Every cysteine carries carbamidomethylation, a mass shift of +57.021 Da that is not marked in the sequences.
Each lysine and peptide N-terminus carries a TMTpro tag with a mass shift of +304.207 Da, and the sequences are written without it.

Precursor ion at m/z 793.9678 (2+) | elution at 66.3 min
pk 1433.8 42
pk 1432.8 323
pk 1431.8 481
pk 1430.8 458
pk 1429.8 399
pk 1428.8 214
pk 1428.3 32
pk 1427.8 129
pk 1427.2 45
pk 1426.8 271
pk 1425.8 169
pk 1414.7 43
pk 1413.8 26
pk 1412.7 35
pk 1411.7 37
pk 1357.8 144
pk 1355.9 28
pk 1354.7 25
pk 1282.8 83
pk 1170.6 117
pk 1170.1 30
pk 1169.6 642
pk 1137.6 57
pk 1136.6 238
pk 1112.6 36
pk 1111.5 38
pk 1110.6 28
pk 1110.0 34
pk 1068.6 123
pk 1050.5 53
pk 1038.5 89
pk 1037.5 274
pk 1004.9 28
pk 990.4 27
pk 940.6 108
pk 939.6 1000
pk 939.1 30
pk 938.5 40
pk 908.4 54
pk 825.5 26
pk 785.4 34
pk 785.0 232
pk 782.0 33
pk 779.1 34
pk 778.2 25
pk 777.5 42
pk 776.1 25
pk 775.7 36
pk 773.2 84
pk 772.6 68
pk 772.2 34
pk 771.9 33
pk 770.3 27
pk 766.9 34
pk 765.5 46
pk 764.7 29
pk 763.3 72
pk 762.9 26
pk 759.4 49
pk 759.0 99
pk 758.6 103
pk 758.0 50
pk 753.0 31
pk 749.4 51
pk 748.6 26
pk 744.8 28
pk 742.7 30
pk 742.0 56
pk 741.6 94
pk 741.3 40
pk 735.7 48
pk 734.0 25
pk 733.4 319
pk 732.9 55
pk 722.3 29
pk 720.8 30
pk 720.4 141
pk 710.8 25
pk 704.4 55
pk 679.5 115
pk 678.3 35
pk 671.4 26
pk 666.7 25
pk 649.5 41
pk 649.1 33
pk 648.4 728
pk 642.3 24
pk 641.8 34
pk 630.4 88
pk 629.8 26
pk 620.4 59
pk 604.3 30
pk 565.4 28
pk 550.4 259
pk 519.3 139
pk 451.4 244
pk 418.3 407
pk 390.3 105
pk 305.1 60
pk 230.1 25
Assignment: ITEPYEVK [99%]
PTMs: only the fixed ones | Calculated mass: 1585.9213 Da | Cleavages seen: 6 of 7 | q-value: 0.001 | Termini: one end was not made by the enzyme
Fragment ions:
  939.6 y5
  648.4 b3
  1169.6 y7
  418.3 b1
  1037.5 b6
  550.4 y2
  451.4 y1
  1136.6 b7
  785.0 parent-H2O²⁺
  519.3 b2
  1068.6 y6
  679.5 y3
  940.6 y5 13C
  390.3 a1
  1038.5 b6 13C
  630.4 b3-H2O
  620.4 a3
  1137.6 b7 13C
  908.4 b5
  1050.5 y6-H2O
  825.5 y4-NH3

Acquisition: Taxonomy: Streptomyces formicae. The sample: material: whole-cell biomass; medium: SFM agar; time: 5 days growth. Digestion of the proteins employed trypsin. Peptides were fragmented with CID and the spectra were recorded on Orbitrap Eclipse. Fragment masses are of low resolution, good to about 0.5 m/z.